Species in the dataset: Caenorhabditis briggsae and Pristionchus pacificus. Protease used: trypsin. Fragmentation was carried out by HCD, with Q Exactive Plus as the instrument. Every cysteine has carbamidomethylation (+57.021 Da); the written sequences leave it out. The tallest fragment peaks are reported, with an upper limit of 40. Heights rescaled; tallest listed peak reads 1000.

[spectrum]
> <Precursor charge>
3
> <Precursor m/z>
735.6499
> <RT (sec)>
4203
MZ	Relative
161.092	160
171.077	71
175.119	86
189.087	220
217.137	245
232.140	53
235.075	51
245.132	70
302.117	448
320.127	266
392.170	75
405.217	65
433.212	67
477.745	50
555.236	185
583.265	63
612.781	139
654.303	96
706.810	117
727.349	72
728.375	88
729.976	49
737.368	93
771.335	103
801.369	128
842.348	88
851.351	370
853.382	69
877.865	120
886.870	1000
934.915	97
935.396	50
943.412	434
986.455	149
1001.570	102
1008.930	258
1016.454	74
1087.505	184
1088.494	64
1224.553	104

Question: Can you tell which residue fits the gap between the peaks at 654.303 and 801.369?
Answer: Difference 147.066, in line with phenylalanine (F) (residue mass 147.068).

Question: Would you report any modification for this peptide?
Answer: No reportable modification.

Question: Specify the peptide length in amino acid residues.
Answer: It contains 19 residues.

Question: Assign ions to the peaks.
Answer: {"a2": 161.092, "b2-H2O": 171.077, "y1": 175.119, "b2": 189.087, "internal MI-CO": 217.137, "y2": 232.140, "internal MI": 245.132, "b3-H2O": 302.117, "b3": 320.127, "y3": 392.170, "a4": 405.217, "b4": 433.212, "y4": 555.236, "y10^2": 612.781, "y5": 654.303, "y12^2": 706.810, "p-NH3^3": 729.976, "y13^2": 771.335, "y6": 801.369, "y14-H2O^2": 842.348, "y14^2": 851.351, "y15-H2O^2": 877.865, "y15^2": 886.870, "y16^2": 943.412, "y8": 986.455, "y17^2": 1008.930, "y9": 1087.505, "y10": 1224.553}

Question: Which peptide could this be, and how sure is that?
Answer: STMIACEGMHTGQFVYCGR [confident]